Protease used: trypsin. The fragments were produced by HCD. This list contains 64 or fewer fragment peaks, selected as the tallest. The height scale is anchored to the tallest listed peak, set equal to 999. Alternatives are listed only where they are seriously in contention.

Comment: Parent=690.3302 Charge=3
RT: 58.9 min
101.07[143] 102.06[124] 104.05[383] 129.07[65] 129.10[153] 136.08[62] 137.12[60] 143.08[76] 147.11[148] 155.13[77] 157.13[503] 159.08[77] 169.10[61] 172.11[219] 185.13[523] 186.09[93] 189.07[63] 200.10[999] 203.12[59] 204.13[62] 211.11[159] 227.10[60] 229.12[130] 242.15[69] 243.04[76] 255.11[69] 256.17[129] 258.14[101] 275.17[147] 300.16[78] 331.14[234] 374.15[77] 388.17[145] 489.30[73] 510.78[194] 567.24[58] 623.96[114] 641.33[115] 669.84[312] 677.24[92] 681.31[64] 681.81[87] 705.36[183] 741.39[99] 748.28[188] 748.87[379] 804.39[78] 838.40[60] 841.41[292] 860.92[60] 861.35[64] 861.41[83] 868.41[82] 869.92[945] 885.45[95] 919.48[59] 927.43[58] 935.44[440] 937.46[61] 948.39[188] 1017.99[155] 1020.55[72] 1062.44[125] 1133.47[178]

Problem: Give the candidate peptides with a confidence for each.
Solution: [+43.0058]-GVMGGQSAGPQHTEAETIQK (very strong, 99%)

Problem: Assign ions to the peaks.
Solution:
101.07 imm Q
102.06 imm E
104.05 imm M
129.07 internal-AG
129.10 y1-H2O
147.11 y1
159.08 internal-SA
172.11 a2
186.09 internal-GQ
189.07 internal-MG
200.10 b2
242.15 internal-IQ
258.14 y2-NH3
275.17 y2
331.14 b3
374.15 internal-MGGQ
388.17 b4
489.30 y4
567.24 b12-NH3^2
623.96 y18^3
641.33 y11^2
669.84 y12^2
705.36 y13^2
748.87 y14^2
804.39 y15-NH3^2
841.41 y16^2
860.92 y17-H2O^2
861.41 y17-NH3^2
869.92 y17^2
919.48 y8
935.44 y18^2
1133.47 b12-NH3